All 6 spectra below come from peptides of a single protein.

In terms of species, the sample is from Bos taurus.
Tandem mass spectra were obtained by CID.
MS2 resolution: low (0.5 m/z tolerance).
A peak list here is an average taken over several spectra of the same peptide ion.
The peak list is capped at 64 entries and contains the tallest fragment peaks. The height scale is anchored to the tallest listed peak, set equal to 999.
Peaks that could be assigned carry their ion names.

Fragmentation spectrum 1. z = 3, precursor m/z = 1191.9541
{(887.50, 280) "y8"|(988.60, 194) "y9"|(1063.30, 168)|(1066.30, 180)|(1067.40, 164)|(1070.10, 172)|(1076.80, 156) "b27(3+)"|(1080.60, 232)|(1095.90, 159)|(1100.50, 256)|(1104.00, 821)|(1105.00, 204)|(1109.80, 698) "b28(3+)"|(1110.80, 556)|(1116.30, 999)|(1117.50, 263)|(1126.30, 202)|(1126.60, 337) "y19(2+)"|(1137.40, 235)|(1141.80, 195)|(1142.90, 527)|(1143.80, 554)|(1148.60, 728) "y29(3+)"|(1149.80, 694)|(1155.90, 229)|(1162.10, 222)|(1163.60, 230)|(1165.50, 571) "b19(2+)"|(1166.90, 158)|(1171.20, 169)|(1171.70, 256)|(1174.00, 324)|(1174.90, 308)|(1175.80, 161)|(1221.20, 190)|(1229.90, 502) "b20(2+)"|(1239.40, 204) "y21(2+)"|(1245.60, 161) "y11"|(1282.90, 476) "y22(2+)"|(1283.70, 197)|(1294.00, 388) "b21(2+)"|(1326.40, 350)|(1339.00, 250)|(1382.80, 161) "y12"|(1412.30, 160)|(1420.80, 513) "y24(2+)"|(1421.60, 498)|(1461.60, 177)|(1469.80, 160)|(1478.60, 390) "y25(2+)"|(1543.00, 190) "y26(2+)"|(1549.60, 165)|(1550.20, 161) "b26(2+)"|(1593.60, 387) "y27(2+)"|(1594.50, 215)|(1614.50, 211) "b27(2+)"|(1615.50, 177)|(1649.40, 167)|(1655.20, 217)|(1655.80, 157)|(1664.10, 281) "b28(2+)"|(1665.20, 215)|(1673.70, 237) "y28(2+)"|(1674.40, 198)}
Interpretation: MPC[Carbamidomethyl]TEDYLSLILNRLC[Carbamidomethyl]VLHEKTPVSEKVTK, probability 99%

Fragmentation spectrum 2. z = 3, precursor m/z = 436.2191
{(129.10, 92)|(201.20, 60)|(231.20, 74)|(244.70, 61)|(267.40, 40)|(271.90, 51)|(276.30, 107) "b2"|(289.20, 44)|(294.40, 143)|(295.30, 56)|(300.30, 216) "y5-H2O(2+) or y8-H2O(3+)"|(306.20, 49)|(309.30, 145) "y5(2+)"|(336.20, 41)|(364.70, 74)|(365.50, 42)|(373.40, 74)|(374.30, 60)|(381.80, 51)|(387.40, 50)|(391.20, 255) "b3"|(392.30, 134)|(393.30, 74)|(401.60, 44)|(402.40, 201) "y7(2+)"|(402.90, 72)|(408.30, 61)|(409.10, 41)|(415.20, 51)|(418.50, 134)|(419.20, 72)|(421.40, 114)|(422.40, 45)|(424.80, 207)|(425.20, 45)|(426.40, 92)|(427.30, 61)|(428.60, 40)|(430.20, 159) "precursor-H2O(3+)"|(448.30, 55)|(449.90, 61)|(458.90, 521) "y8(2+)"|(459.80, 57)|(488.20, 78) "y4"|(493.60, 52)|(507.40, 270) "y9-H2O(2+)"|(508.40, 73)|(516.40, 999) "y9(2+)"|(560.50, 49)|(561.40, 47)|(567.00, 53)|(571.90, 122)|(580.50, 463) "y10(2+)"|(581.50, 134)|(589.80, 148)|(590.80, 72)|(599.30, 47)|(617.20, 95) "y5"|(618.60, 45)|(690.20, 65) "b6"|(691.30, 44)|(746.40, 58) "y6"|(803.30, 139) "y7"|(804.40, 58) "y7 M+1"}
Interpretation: FKDLGEEHFKG, probability 99%

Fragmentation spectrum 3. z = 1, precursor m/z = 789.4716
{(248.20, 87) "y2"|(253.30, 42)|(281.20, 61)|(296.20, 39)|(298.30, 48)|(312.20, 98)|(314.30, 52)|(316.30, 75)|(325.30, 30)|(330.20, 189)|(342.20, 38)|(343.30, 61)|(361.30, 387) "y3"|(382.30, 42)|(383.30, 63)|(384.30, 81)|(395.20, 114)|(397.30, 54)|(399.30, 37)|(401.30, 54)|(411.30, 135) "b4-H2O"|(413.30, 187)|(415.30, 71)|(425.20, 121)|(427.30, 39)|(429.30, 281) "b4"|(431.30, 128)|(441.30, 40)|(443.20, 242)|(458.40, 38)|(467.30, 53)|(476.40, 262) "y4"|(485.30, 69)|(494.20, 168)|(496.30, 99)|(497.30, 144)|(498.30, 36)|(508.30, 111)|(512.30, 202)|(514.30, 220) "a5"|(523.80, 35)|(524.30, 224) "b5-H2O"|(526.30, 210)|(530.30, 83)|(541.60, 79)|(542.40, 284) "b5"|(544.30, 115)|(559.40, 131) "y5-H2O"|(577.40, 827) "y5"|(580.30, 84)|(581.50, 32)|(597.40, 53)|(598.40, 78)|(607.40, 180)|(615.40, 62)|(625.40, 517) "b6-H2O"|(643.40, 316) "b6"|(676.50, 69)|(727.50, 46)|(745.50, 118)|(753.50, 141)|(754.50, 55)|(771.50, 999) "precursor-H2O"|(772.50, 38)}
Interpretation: LVTDLTK, probability 99%

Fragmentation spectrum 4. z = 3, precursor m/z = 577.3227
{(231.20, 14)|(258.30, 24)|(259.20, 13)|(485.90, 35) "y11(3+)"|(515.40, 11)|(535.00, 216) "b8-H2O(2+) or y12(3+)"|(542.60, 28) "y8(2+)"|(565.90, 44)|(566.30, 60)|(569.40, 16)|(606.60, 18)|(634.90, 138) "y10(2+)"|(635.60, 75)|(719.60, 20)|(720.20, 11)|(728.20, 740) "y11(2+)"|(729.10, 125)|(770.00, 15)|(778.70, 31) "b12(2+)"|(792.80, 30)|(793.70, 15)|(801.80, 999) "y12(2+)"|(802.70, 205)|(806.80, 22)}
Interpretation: KFWGKYLYEIARR, probability 99%

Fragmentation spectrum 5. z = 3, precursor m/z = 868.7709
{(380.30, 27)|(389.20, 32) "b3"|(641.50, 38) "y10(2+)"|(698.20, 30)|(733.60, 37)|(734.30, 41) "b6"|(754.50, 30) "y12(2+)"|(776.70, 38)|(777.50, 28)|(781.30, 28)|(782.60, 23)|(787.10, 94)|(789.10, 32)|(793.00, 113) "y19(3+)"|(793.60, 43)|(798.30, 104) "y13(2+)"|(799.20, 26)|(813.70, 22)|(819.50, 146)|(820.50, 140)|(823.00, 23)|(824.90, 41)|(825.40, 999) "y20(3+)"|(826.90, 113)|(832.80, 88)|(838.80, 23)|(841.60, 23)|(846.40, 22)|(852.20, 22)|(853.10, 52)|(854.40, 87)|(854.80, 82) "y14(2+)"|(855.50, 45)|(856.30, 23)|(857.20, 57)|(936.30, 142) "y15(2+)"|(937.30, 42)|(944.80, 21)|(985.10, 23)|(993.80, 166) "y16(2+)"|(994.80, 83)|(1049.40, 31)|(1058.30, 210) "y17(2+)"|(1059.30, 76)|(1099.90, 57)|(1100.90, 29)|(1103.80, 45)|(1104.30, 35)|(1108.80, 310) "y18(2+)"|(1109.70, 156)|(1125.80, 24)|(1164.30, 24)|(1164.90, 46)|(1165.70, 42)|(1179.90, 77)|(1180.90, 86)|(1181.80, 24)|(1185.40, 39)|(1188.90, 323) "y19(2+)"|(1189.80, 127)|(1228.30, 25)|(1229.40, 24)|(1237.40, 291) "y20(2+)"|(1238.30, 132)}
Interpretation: MPC[Carbamidomethyl]TEDYLSLILNRLC[Carbamidomethyl]VLHEK, probability 99%

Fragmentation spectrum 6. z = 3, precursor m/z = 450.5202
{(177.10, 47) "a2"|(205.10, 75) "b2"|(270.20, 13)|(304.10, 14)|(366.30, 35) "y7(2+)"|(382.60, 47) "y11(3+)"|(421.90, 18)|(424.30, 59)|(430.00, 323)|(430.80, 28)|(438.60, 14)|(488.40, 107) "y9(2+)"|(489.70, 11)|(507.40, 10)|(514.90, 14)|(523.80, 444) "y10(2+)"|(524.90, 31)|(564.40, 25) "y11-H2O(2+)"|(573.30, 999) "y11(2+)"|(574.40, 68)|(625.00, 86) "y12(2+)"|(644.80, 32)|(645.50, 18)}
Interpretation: TCVADESHAGCEK, probability 99%

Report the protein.
Albumin (ALB, P02769).

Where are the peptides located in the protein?
FKDLGEEHFKG (35-45), TCVADESHAGCEK (76-88), KFWGKYLYEIARR (156-168), LVTDLTK (257-263), MPCTEDYLSLILNRLCVLHEK (469-489), MPCTEDYLSLILNRLCVLHEKTPVSEKVTK (469-498).

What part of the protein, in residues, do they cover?
Of 607 residues, they cover 74 (12%).